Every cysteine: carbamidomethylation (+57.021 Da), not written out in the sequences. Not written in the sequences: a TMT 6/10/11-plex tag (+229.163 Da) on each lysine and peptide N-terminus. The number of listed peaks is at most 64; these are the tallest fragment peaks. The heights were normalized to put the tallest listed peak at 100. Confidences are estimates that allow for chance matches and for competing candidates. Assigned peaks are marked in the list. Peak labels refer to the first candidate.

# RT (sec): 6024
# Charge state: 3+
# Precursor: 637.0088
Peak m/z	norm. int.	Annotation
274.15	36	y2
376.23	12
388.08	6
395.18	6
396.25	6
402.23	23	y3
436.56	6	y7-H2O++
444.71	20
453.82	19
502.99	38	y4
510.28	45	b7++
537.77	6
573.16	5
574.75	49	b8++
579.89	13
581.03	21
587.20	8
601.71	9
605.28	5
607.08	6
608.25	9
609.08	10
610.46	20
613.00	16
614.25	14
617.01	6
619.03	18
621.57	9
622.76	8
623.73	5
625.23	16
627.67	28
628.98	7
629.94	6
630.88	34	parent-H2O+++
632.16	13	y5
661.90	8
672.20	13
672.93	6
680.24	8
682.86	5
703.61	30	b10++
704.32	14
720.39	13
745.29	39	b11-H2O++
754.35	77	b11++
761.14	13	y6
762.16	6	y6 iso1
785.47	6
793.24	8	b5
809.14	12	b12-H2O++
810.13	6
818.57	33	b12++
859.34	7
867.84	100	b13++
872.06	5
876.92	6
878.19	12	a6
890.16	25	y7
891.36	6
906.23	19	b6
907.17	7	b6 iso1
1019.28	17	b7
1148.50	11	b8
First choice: FSIESLLEEETQVR (99%)
Formula: C81[13C]4H138N19[15N]O29
Calculated mass: 1908.0043 Da
Precursor mass error: +0.1 ppm
Neutral mass: 1908.005 Da

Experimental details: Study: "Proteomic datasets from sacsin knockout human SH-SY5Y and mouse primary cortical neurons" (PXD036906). The sample derives from Mus musculus. Digested with trypsin. Peptides were fragmented with CID. MS2 resolution: low (0.5 m/z tolerance).